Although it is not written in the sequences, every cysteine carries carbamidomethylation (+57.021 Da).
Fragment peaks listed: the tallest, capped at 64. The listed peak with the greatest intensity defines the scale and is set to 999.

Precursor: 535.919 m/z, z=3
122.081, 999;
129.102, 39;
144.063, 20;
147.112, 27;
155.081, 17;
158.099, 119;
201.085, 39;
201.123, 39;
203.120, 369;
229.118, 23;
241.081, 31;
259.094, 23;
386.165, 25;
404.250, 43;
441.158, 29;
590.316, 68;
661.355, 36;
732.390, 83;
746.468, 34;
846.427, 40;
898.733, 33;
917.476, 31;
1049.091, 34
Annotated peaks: y1-H2O = 129.10, y1 = 147.11, a2 = 203.12, AEAN internal = 386.17, y3 = 404.25, y5 = 590.32, y6 = 661.36, y7 = 732.39, y8 = 846.43, y9 = 917.48
ID: MVEEAEANAAADKEK (99%)
PTMs: none; Elemental formula: C65H108N18O27S; Explained intensity: 35%; Residues whose order the peaks leave open: M1-E6, A11-D12, K13-E14

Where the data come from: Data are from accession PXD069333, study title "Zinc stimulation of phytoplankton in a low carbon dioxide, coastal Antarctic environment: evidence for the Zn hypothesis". Recorded for this sample: organism: marine phytoplankton community (marine metagenome); material: seawater particulate biomass on GFF filter; setting: coastal Antarctic surface ocean, shipboard incubation; treatment: iron. Digestion: trypsin. Instrument for these spectra: Orbitrap Fusion.